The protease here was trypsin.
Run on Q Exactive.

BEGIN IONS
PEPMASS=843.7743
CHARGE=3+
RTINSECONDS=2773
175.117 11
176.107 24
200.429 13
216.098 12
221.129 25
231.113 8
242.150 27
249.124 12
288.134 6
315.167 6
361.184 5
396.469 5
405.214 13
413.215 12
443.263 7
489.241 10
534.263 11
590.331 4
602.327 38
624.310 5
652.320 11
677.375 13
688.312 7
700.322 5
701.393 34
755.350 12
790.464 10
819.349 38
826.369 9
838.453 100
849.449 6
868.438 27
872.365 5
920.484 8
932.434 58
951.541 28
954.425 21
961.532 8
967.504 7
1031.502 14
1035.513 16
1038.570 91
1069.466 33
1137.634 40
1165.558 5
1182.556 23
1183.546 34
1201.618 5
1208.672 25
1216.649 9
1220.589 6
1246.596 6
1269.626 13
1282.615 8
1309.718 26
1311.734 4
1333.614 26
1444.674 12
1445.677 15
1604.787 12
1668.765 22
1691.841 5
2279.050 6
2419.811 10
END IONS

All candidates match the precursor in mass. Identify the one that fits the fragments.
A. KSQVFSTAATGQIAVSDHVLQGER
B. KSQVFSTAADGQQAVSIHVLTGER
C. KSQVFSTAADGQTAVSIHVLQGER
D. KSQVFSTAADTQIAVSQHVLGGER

(C)

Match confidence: 0.99
Matched peaks:
* 175.117 = y1
* 361.184 = y3
* 489.241 = y4
* 602.327 = y5
* 701.393 = y6
* 838.453 = y7
* 951.541 = y8
* 1038.570 = y9
* 1137.634 = y10
* 1208.672 = y11
* 1309.718 = y12
* 443.263 = b4
* 590.331 = b5
* 849.449 = b8
* 920.484 = b9
* 1035.513 = b10
* 1220.589 = b12
* 1691.841 = b17
* 652.320 = b13-H2O^2+
* 216.098 = internal-SQ
* 242.150 = internal-LQ
* 315.167 = internal-SQV
Probably co-isolated: FTGSGGANGIATYSNTVIMM[Oxidation]QHEK [z=3] - b2 249.124, y3 413.215, y5 688.312, y6 819.349, y7 932.434, y8 1031.502, y10 1246.596, y14 1668.765